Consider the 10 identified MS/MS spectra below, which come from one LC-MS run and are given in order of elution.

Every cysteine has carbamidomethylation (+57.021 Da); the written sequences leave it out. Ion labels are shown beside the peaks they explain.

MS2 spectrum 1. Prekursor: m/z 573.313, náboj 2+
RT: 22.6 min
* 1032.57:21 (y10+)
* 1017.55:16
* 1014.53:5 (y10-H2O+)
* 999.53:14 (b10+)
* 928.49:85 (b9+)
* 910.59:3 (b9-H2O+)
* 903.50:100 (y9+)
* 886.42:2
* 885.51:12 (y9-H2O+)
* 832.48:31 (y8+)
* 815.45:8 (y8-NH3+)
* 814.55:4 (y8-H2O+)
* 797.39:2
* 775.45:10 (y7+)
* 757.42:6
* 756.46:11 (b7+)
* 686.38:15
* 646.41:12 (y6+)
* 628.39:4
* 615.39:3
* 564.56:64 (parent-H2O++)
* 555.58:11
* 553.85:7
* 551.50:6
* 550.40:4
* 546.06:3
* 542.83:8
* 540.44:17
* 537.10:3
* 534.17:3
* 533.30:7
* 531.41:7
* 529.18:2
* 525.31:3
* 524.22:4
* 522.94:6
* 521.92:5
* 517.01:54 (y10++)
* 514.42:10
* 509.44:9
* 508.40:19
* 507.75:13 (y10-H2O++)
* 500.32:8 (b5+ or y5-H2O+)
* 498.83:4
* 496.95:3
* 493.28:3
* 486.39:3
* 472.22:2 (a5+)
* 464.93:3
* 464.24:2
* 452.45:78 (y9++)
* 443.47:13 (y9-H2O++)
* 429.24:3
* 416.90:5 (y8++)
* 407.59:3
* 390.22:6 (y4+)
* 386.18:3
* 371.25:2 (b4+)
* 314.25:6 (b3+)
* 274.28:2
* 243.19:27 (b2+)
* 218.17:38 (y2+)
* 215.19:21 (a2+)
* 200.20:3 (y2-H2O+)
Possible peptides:
1) IEAGEKKGDAK (99%)

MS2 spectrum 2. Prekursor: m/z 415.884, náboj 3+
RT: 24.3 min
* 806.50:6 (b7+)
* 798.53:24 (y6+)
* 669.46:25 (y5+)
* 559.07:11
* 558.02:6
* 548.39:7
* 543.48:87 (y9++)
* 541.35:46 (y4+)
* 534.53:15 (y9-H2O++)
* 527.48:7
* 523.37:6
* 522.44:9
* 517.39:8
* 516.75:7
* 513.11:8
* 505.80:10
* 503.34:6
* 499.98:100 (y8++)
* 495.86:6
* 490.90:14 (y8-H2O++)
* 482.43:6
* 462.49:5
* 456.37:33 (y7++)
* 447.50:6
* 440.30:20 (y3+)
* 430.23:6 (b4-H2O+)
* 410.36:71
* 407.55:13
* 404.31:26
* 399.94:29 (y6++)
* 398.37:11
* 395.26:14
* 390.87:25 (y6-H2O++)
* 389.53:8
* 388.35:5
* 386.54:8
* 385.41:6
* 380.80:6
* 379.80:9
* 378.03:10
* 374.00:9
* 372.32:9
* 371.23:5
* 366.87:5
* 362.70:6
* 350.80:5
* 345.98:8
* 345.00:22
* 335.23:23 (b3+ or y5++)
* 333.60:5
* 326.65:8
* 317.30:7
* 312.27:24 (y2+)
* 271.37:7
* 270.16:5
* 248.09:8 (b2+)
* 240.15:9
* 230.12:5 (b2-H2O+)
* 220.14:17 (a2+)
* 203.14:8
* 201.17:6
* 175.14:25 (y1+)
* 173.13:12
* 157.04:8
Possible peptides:
1) CSSLEKTKHR (99%)

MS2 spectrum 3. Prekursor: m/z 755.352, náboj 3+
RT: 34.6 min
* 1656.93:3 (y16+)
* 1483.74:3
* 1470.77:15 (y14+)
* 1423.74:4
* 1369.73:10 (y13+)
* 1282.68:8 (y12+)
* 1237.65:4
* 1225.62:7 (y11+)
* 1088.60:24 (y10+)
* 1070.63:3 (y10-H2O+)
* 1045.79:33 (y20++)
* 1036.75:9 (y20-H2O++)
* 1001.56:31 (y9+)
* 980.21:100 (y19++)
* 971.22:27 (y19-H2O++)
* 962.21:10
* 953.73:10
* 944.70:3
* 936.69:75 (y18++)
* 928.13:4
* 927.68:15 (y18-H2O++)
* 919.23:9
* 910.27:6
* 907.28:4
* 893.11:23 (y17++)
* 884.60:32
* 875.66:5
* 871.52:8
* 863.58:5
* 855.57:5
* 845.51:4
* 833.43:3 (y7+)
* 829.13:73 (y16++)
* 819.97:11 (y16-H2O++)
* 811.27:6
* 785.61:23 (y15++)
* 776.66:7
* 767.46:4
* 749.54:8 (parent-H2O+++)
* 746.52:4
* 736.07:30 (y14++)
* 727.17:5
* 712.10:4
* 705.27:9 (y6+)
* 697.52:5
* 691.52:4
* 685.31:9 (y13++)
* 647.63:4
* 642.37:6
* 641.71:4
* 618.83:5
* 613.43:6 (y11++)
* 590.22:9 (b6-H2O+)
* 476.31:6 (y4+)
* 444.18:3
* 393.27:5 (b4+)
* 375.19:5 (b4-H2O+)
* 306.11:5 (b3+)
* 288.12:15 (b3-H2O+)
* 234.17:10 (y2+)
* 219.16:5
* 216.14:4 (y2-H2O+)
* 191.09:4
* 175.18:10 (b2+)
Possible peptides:
1) SSMSSQSVTSGHSPAKNDLESK (99%)

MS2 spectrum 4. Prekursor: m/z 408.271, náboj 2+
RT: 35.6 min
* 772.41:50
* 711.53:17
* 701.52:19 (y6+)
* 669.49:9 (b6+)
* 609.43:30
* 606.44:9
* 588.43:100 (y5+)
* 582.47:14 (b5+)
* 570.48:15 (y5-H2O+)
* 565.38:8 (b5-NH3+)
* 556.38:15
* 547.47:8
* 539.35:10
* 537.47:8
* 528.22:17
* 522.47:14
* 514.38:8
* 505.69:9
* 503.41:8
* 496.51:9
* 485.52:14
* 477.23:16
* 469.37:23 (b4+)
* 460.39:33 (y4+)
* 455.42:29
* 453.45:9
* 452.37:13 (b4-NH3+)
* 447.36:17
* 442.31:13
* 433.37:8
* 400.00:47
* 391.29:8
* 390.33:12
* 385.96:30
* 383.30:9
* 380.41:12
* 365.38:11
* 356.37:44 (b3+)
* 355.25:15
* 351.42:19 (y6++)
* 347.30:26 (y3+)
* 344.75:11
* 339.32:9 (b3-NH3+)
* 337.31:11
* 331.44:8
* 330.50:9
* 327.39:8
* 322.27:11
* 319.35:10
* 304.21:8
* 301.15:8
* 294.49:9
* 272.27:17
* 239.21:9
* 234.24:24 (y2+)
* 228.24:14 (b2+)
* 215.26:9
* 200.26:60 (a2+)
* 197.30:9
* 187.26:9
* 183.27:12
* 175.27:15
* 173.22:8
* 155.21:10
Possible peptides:
1) NIKIISK (99%)

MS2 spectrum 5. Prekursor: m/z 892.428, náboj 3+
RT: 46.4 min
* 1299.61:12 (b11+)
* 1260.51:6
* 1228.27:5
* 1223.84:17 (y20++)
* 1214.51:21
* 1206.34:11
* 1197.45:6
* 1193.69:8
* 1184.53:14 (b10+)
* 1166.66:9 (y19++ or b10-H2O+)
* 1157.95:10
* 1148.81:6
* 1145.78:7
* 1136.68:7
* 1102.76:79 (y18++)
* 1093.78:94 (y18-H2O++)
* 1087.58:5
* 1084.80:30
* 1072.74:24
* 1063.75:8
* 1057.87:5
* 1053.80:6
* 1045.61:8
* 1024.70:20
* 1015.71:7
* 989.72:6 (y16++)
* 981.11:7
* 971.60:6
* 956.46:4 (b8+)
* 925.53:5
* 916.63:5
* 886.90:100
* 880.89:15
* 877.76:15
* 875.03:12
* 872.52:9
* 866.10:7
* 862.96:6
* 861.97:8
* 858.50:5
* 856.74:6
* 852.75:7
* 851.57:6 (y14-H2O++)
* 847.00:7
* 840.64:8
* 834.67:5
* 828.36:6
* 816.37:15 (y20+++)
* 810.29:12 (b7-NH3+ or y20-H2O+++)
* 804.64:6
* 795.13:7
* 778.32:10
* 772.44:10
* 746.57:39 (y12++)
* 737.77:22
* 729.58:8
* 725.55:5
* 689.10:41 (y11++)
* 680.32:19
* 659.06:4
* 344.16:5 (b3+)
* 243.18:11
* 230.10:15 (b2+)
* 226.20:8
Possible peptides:
1) TQNKPEEELDDWSRRSSNLQSR (90%)

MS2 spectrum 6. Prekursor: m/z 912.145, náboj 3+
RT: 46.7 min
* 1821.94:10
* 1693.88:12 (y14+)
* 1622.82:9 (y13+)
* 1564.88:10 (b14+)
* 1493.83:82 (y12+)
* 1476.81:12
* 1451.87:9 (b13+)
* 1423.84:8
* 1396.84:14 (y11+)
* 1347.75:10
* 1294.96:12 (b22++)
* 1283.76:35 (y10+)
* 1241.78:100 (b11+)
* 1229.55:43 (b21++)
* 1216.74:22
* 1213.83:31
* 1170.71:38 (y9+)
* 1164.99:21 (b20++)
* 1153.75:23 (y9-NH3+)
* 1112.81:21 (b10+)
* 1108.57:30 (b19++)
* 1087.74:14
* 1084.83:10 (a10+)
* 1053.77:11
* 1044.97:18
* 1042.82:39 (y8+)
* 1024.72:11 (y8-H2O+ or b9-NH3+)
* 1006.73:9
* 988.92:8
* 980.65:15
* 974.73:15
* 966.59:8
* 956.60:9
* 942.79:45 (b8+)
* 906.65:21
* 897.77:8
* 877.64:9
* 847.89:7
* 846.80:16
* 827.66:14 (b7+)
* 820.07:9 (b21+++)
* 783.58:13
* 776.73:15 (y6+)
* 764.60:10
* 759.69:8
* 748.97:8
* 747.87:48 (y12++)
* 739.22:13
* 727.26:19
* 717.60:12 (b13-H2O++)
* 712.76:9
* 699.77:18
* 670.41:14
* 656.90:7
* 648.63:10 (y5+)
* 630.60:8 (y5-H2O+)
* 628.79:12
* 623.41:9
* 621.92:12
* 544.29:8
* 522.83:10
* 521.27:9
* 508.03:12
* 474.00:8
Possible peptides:
1) LQRTEAKDVAEPLLQEHQQIEMK (99%)

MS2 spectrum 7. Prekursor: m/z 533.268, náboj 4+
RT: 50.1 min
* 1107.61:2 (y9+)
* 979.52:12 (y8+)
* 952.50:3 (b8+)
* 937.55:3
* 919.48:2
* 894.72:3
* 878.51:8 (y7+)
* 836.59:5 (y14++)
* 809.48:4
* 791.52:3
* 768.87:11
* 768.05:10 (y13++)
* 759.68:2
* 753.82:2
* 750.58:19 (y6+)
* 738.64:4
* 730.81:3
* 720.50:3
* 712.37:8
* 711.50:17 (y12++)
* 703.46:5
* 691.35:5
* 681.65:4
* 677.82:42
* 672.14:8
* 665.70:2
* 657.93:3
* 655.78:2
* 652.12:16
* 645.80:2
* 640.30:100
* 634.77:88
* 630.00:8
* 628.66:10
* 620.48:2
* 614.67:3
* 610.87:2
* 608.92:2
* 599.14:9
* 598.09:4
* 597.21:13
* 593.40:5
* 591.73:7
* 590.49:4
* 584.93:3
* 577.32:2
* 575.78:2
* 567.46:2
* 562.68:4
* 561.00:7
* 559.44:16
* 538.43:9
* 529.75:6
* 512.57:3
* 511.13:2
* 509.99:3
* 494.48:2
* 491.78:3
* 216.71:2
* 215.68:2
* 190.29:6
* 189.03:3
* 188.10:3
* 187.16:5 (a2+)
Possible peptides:
1) TLEDHLNEAKTKVDEMTR (90%)

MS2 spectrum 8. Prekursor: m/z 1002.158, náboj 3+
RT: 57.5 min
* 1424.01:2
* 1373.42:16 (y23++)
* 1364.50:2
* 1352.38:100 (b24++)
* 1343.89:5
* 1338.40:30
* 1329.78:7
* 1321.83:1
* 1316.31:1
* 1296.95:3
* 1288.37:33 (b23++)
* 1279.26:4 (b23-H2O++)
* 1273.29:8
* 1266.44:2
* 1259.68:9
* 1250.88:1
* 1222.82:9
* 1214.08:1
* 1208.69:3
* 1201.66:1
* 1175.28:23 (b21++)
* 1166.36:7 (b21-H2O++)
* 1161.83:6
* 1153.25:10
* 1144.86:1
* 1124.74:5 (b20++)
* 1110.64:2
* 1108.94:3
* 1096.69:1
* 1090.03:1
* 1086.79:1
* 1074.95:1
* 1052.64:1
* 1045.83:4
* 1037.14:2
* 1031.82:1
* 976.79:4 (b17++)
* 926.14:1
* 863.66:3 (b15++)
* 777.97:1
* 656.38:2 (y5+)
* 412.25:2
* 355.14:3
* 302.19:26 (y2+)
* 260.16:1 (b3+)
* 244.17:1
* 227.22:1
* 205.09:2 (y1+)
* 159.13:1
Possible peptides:
1) SATPMPESERLWLARPEPQATPEQPW (90%)

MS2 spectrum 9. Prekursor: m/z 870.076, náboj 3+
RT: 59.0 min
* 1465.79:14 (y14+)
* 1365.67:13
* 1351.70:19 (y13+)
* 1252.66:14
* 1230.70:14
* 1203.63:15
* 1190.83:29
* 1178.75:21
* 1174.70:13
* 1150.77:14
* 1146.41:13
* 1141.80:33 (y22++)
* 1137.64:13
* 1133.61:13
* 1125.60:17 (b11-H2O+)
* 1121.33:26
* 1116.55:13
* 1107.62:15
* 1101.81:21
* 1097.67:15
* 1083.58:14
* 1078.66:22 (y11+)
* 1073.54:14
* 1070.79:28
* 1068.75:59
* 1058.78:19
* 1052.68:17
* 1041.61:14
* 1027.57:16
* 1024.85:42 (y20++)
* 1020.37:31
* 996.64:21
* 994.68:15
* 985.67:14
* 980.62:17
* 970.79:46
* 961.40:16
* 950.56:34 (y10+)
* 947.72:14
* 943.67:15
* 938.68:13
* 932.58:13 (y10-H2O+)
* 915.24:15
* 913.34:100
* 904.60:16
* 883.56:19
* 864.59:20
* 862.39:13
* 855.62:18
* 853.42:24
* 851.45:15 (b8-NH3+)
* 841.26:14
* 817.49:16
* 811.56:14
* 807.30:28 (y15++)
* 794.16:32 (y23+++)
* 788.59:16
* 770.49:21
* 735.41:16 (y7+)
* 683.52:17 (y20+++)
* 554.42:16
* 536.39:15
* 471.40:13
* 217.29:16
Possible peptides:
1) NDPFSGYSGAFNCLKSGAGDVAFVK (90%)

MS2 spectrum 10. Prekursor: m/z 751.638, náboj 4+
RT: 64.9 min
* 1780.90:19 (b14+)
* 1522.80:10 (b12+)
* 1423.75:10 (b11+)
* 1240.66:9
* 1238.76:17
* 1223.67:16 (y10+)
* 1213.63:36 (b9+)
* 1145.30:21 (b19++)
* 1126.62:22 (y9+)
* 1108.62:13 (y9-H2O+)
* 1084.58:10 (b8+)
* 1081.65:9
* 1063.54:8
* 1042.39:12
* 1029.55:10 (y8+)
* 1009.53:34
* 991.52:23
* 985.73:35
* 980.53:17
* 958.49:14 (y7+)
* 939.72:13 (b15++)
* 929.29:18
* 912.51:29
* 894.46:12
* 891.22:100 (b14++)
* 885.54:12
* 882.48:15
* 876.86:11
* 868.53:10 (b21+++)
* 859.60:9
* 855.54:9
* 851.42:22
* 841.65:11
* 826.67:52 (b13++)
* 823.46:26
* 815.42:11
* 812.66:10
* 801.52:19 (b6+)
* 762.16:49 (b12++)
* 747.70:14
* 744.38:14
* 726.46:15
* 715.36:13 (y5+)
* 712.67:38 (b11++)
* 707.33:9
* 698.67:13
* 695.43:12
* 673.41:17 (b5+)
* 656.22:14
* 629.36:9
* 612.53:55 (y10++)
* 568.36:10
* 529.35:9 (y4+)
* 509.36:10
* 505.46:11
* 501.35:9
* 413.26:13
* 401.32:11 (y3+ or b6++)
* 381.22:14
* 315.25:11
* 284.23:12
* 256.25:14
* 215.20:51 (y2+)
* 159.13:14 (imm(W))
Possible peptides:
1) KMVQWKPWEPLVEEPPADQWKWPV (99%)

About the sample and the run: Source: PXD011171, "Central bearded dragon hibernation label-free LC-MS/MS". The biological material was derived from Pogona vitticeps. Enzymatic digestion was performed using trypsin. Analysis was carried out on Orbitrap Fusion Lumos. Expect fragment mass errors of up to 0.5 m/z.